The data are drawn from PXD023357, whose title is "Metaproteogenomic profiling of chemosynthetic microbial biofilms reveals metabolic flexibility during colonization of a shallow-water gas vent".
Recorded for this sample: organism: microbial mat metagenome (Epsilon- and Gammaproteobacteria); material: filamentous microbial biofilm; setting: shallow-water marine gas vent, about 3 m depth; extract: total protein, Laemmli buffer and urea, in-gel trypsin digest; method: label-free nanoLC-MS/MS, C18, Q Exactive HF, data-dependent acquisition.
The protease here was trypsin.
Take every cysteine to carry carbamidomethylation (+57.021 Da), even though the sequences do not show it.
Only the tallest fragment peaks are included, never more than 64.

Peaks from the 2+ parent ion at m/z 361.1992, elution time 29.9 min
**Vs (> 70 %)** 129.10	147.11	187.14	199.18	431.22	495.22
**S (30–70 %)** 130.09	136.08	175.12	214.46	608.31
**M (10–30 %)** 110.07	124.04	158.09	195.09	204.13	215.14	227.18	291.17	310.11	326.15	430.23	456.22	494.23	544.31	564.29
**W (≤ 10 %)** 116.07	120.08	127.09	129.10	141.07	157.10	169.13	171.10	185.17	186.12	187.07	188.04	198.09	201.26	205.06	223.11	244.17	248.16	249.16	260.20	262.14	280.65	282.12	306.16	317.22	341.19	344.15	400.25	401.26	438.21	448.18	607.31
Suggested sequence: LIGM[Oxidation]SGK (99%)
Theoretical neutral mass: 720.3840 Da
Error: -0.2 ppm
Bonds covered: 5 of 6
Measured neutral mass: 720.384 Da
Order taken from the database: G3-M4
What each peak is:
129.10  y1-H2O
130.09  y1-NH3
147.11  y1
186.12  y2-H2O
199.18  a2
204.13  y2
205.06  GM[Oxidation] internal
227.18  b2
291.17  y3
431.22  y5-CH4SO
495.22  y5
544.31  y6-CH4SO
608.31  y6